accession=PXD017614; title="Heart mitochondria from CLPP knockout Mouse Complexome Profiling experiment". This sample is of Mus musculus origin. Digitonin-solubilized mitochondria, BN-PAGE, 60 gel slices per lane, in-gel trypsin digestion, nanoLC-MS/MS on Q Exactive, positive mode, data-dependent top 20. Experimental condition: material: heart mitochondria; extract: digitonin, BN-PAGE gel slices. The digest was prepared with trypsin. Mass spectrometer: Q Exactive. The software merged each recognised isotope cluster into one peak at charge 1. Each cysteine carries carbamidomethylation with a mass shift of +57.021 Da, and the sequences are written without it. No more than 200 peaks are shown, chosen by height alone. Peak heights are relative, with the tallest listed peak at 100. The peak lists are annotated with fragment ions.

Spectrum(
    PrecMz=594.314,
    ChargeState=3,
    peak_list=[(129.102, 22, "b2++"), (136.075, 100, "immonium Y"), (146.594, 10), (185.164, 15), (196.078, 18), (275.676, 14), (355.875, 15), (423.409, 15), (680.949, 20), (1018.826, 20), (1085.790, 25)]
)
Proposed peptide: KKNLDLENDILYM(ox)R (low, 60%)
Neutral mass: 1779.920 Da